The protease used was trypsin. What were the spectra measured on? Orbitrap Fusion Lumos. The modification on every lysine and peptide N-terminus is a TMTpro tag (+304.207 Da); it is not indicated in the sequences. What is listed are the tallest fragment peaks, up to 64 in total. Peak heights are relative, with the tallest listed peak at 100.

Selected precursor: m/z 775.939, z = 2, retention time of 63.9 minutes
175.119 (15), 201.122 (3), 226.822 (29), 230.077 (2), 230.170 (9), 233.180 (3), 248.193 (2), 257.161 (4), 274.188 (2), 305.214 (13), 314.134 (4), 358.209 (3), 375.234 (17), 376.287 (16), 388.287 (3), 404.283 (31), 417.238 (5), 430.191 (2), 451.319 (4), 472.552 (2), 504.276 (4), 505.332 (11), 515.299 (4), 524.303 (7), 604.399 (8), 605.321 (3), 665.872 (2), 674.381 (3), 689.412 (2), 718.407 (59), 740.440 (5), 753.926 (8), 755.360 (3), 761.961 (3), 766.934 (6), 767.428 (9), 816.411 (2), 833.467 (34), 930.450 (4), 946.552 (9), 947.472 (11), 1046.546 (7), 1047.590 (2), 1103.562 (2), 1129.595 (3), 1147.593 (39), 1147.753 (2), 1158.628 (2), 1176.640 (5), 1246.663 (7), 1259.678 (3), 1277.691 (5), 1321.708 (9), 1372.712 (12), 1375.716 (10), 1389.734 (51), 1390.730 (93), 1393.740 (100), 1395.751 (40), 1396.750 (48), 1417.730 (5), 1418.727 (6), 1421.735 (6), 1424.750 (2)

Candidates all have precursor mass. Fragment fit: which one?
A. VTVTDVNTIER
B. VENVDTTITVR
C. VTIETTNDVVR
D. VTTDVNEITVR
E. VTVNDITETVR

Option E. For the b and y ions, the match counts are 8 for A, 7 for B, 7 for C, 9 for D and 17 for E.

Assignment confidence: high, 99%
Matched peaks:
y1	175.119
y2	274.188
y3	375.234
y4	504.276
y5	605.321
y6	718.407
y8	947.472
y9	1046.546
y10	1147.593
b1	404.283
b2	505.332
b3	604.399
b5	833.467
b6	946.552
b7	1047.590
b8	1176.640
b9	1277.691
y2-NH3	257.161
y3-NH3	358.209
y7-NH3	816.411
y8-NH3	930.450
b8-H2O	1158.628
b9-H2O	1259.678
a1	376.287
p-H2O(2+)	766.934
p-NH3(2+)	767.428
int. TVND	430.191
cleaved tag	305.214